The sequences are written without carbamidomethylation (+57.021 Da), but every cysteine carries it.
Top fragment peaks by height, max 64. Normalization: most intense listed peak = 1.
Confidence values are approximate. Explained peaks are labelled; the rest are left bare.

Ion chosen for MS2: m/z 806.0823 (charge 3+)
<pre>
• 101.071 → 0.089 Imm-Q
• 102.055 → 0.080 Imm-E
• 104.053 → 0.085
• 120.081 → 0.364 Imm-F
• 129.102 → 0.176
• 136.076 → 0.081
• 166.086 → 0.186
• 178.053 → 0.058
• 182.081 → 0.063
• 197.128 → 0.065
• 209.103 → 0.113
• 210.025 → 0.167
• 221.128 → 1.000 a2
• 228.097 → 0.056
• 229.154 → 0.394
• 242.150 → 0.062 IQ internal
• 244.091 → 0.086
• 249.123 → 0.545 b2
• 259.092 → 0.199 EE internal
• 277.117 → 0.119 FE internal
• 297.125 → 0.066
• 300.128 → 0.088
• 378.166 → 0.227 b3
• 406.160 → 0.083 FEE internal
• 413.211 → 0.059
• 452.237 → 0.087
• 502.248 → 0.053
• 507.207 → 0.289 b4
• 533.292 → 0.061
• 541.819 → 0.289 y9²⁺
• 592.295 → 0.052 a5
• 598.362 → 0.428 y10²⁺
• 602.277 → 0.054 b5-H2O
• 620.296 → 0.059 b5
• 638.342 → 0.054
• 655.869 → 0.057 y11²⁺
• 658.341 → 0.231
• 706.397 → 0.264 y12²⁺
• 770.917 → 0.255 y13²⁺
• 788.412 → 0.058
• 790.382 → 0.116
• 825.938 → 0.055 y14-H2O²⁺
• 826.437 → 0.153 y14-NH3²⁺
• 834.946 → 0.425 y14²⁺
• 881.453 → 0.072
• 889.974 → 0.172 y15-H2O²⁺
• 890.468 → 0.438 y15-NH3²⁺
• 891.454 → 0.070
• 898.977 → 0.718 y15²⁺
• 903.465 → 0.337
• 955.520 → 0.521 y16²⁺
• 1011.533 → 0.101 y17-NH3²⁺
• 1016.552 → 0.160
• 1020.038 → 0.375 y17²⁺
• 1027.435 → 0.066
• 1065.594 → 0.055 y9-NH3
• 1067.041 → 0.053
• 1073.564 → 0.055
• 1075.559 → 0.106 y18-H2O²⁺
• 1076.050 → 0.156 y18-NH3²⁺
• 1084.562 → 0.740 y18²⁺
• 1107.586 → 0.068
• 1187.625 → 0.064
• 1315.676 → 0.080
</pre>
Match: TFEEIQQETDIPERELVRAL, 0.99
Modified residues: none
Formula: C105H170N28O37
Theoretical neutral mass: 2415.2282 Da
Intensity explained: 71%
Bonds covered: 10 of 19
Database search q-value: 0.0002
Protein: Cullin-3 (CUL3, Q13618)
Precursor neutral mass: 2415.225 Da
Stretches of unproven order: T1-F2, P12-L20

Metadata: Material from Homo sapiens was analysed. Sarkosyl-insoluble filaments were extracted from cortex of individuals with FTLD-TDP Type C and analysed by chymotryptic peptide mass spectrometry. The aim was to identify the proteins that make up the filaments, including ANXA11 together with TDP-43. Runs are STAGE-tip peptide fractions from two individuals. Digestion of the proteins employed chymotrypsin. Instrument and fragmentation method: Q Exactive Plus, HCD.